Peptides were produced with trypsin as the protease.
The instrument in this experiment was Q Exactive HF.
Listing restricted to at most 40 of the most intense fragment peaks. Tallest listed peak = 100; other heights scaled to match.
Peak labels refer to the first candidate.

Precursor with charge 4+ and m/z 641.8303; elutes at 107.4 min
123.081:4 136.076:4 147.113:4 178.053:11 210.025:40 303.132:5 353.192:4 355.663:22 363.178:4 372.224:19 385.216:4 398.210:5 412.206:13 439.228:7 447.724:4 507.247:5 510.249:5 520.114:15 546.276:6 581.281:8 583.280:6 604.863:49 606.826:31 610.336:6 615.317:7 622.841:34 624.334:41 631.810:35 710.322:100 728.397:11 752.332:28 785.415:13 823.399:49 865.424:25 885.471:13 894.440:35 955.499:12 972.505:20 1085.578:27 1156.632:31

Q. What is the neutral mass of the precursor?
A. (m/z − 1.00728) × 4 = 2563.292 Da.

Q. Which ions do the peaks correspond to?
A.
147.113  y1 +K
372.224  y3 +PQ
885.471  y7
972.505  y8 +S
1085.578  y9 +L
1156.632  y10 +A
728.397  y13^2 +AEV
510.249  b4
581.281  b5 +A
710.322  b6 +E
355.663  b6^2
823.399  b7 +I
412.206  b7^2
894.440  b8 +A
447.724  b8^2
955.499  y8-NH3
546.276  b10-H2O^2
385.216  int. LRD

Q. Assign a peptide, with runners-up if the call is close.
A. HRTDAEIAQSAEVALSELRDPQK (99%)

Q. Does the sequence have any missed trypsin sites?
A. The number of missed sites is 2: after R2 and R19.

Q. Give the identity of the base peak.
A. m/z 710.322, ion b6, the first 6 residues (HRTDAE), charge 1+.

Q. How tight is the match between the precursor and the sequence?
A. The error is -2.7 ppm, given a calculated m/z of 641.8320.